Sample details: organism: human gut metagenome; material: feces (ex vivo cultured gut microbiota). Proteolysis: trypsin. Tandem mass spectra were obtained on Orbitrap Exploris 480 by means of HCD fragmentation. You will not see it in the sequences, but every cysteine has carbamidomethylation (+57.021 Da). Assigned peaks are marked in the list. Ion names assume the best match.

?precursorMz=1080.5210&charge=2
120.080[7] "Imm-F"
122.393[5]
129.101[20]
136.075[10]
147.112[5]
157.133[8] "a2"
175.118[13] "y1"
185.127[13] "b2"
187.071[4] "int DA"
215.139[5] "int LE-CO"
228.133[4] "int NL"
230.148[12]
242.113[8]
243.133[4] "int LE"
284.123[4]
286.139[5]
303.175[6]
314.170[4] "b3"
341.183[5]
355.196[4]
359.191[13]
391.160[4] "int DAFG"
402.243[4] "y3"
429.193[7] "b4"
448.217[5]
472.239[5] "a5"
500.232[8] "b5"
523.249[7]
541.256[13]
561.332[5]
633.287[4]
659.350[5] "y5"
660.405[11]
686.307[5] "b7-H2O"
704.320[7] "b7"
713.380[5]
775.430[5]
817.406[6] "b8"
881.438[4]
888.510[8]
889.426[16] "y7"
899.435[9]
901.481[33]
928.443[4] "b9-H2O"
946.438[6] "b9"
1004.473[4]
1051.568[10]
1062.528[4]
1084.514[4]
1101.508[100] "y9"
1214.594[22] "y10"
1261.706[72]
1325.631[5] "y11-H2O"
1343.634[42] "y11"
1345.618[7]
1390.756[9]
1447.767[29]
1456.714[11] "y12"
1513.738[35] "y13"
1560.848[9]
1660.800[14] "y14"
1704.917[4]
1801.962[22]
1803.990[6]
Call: ALEDAFGIEIPDTEQENLR
ID confidence: high, 99%
Mass error: -5.0 ppm | Share of listed intensity explained: 49% | Bond coverage: 13 of 18 | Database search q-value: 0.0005 | Measured neutral mass: 2159.027 Da | Specificity: one end was not made by the enzyme | Order taken from the database: A1-L2, P11-D12, T13-E14, Q15-E16, N17-L18